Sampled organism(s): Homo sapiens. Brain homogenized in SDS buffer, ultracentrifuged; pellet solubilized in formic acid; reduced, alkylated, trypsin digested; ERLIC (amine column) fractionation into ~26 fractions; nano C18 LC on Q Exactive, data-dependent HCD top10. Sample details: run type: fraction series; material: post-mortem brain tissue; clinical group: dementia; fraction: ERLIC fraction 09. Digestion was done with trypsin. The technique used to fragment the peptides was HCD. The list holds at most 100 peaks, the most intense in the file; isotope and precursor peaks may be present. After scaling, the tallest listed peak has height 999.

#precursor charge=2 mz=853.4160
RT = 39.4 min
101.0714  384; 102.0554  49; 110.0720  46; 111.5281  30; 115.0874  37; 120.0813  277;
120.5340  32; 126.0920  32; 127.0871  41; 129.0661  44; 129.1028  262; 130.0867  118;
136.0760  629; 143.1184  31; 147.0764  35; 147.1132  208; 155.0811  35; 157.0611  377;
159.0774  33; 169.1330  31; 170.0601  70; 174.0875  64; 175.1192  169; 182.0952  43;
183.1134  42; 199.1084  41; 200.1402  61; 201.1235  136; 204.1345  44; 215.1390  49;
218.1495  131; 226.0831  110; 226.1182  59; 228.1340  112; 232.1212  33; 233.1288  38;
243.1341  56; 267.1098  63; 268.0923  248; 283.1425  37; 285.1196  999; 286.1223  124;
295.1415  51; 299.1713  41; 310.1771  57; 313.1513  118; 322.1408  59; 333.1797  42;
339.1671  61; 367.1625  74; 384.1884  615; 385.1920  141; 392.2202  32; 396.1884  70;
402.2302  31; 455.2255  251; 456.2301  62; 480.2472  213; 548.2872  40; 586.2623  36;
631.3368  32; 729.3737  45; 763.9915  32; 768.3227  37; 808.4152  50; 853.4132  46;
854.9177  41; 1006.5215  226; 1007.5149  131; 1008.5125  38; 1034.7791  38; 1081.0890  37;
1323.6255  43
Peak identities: y1 +K at 147.1132, y2 +A at 218.1495, y3 +D at 333.1797, y4 +F at 480.2472, y7 +NTI at 808.4152, y9 +PT at 1006.5215, b1 +(+42.01)-N at 157.0611, b2 +Q at 285.1196, b3 +V at 384.1884, b4 +A at 455.2255, b5 +M at 586.2623, y1-H2O at 129.1028, y1-NH3 at 130.0867, y2-H2O at 200.1402, y2-NH3 at 201.1235, b2-H2O at 267.1098, b2-NH3 at 268.0923, b3-NH3 at 367.1625, a1 at 129.0661, parent 2+ at 853.4132, int. PT at 199.1084, int. TI at 215.1390, int. QV at 228.1340, int. NPT-H2O at 295.1415, int. QVA at 299.1713, int. NPT at 313.1513, imm(Q) at 101.0714, imm(F) at 120.0813, b2 13C at 286.1223, b3 13C at 385.1920, b4 13C at 456.2301
Sequences that fit: {"(+42.01)-NQVAMNPTNTIFDAK": "99%"}
Molecular formula: C73H116N20O25S | Theoretical neutral mass: 1704.8141 Da | Precursor error: +1.9 ppm | Bond coverage: 11 of 14 | Source protein: Heat shock-related 70 kDa protein 2 (HSPA2, P54652) | Measured neutral mass: 1704.817 Da | Order not shown by the fragments: P7-T8, N9-I11